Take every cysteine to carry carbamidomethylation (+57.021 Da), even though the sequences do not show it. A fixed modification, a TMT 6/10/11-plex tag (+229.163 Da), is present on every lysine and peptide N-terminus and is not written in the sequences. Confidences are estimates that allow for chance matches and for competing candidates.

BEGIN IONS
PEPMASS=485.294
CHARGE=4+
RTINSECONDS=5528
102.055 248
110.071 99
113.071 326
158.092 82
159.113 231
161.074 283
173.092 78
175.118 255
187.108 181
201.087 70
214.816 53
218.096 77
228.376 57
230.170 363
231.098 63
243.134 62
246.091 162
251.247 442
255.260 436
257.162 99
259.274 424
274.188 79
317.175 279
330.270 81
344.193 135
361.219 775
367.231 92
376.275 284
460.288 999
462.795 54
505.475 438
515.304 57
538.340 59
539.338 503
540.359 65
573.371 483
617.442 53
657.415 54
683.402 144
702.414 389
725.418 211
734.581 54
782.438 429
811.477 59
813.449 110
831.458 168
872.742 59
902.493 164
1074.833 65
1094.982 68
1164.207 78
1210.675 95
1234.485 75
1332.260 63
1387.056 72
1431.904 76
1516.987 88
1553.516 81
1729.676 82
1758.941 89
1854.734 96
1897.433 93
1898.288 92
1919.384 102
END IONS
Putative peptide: HKQALAEELVSVR, confident, 99%
Modified residues: only the fixed ones | Chemical formula: C80[13C]8H150N22[15N]2O24 | Calculated monoisotopic mass: 1937.1464 Da | Matched intensity: 40% | Bonds covered: 9 of 12 | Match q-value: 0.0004 | Taxon: Mytilus galloprovincialis | Observed mass: 1937.147 Da
What each peak is: 102.055 -> imm E; 110.071 -> imm H; 158.092 -> y1-NH3; 175.118 -> y1; 230.170 -> intact tag; 257.162 -> y2-NH3; 274.188 -> y2; 344.193 -> y3-NH3; 361.219 -> y3; 367.231 -> b1; 460.288 -> y4; 573.371 -> y5; 683.402 -> b8^2; 702.414 -> y6; 813.449 -> y7-H2O; 831.458 -> y7; 902.493 -> y8

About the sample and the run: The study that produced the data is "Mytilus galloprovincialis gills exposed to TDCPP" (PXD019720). Source organism: Mytilus galloprovincialis. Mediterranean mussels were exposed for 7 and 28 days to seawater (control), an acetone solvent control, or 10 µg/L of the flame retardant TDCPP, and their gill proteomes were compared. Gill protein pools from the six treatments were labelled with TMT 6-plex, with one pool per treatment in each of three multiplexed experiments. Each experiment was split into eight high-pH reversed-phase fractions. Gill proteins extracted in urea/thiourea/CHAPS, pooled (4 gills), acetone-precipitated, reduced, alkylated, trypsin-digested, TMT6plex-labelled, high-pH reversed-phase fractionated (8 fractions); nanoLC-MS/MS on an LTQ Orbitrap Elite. The proteins were cleaved with trypsin. The mass spectrometer used for acquisition was LTQ Orbitrap Elite.